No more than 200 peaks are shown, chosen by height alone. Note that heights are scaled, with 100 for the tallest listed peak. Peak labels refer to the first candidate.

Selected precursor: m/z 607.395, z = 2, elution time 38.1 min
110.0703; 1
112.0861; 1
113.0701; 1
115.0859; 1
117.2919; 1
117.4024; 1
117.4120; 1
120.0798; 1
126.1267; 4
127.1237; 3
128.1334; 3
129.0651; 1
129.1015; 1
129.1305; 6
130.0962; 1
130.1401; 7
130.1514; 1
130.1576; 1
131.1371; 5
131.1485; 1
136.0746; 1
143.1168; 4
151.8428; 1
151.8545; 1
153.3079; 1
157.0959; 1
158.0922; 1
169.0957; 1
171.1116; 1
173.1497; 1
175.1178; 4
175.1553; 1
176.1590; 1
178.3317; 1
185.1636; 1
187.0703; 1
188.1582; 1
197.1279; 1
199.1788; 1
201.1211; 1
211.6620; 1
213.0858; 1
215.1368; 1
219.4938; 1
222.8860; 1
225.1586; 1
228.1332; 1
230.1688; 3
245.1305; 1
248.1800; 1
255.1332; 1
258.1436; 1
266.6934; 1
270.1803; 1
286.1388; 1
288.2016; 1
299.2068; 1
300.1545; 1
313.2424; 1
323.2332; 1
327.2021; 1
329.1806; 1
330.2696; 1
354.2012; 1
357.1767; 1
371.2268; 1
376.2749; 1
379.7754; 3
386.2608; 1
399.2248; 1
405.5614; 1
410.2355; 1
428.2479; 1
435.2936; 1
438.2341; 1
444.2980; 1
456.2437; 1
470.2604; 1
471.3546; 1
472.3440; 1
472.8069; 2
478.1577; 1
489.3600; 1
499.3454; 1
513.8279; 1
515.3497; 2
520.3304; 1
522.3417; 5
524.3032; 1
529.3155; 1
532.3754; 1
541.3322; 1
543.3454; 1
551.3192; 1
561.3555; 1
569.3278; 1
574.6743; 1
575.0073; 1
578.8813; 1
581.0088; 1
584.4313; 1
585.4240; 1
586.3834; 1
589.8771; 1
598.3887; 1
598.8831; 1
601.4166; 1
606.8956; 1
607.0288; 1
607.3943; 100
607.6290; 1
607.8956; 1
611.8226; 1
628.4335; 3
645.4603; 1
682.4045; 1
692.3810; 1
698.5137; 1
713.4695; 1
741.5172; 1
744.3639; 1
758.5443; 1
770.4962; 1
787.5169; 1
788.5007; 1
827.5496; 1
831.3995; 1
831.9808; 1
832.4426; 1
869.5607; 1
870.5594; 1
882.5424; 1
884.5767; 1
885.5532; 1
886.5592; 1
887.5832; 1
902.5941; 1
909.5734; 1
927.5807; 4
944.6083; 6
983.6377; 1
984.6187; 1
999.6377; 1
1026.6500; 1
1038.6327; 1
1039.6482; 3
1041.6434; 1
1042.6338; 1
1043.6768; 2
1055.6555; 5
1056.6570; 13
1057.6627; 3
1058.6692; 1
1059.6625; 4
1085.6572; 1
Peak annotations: imm. R-NH3 at 112.0861; tag reporter at 126.1267; tag reporter at 127.1237; tag reporter at 128.1334; internal VG-CO at 129.1015; tag reporter at 129.1305; tag reporter at 130.1401; tag reporter at 131.1371; tag reporter at 131.1485; a2 at 143.1168; internal VG at 157.0959; y1-NH3 at 158.0922; b2 at 171.1116; y1 at 175.1178; internal GE at 187.0703; whole tag at 230.1688; b3 at 270.1803; internal VGE at 286.1388; a4 at 299.2068; internal GEI at 300.1545; b4 at 327.2021; y4(2+) at 379.7754; internal LVGE at 399.2248; a5 at 428.2479; y5-H2O(2+) at 435.2936; b5-H2O at 438.2341; y5(2+) at 444.2980; b5 at 456.2437; y6(2+) at 472.8069; y7-NH3(2+) at 513.8279; y2-NH3 at 515.3497; b8(2+) at 520.3304; y7(2+) at 522.3417; y2 at 532.3754; a6 at 541.3322; b6-H2O at 551.3192; b6 at 569.3278; y8(2+) at 578.8813; internal IIK(+229.16) at 584.4313; precursor-H2O(2+) at 598.3887; precursor-NH3(2+) at 598.8831; precursor(2+) at 607.3943; precursor(2+) M+1 at 607.8956; y3-NH3 at 628.4335; y3 at 645.4603; b7 at 682.4045; internal EIIK(+229.16) at 713.4695; y4-NH3 at 741.5172; y4 at 758.5443; y5-NH3 at 870.5594; y5 at 887.5832; y6-NH3 at 927.5807; y6 at 944.6083; y7-NH3 at 1026.6500; y7 at 1043.6768
Proposed peptides:
1. GLVGEIIK(+229.16)R [99%]
Modified residues: a TMT 6/10/11-plex tag on K8
Elemental formula: C52[13C]4H101N14[15N]O14
Backbone bonds with an ion: 8 of 8
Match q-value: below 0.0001

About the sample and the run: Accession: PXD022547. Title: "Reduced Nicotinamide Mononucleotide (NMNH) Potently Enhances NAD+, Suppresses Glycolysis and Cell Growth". Material from Homo sapiens was analysed. The sample: material: cultured cells. Digest: trypsin. Spectra were acquired by HCD fragmentation; the instrument was Orbitrap Fusion Lumos.